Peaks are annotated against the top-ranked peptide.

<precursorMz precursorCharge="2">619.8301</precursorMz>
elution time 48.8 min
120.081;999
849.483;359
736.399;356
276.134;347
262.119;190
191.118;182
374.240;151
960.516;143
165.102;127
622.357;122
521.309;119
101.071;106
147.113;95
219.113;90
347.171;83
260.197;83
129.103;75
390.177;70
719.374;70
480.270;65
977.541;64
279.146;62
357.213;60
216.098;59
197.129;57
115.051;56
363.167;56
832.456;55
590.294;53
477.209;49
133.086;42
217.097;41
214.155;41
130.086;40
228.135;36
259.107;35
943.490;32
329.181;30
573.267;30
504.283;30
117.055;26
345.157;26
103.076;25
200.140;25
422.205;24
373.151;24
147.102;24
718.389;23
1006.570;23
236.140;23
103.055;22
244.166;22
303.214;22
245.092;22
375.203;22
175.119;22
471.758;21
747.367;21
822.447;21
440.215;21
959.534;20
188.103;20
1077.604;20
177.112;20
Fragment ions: 101.071 is imm Q; 115.051 is b(1); 120.081 is imm F; 129.103 is y(1)-18; 130.086 is y(1)-17; 147.113 is y(1); 188.103 is internal NT-28; 200.140 is internal IN-28; 216.098 is internal NT; 228.135 is internal IN; 260.197 is y(2); 262.119 is b(2); 276.134 is internal FQ; 329.181 is internal INT; 345.157 is internal NTF-18; 357.213 is y(3)-17; 363.167 is internal NTF; 373.151 is b(3)-17; 374.240 is y(3); 375.203 is internal FNL; 390.177 is b(3); 477.209 is internal NTFN; 480.270 is y(8)-18^2; 504.283 is y(4)-17; 521.309 is y(4); 622.357 is y(5); 718.389 is y(6)-18; 719.374 is y(6)-17; 736.399 is y(6); 832.456 is y(7)-17; 849.483 is y(7); 959.534 is y(8)-18; 960.516 is y(8)-17; 977.541 is y(8)
Suggested sequence: [Carbamyl]-AFQINTFNLK
Match probability: 75%
Alternative assignments: something unlisted 25%
Precursor neutral mass: 1237.646 Da

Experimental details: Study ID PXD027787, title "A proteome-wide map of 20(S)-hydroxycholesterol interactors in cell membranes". Sample origin: Mus musculus. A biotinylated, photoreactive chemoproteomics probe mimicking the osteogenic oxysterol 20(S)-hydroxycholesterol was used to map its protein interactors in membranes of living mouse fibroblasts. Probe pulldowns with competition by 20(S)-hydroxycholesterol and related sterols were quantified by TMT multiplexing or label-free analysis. Sample details: strain: NIH3T3; material: cell lysate; extract: biotinylated 20(S)-hydroxycholesterol probe pulldown. The proteins were cleaved with trypsin. Peptide fragmentation: HCD.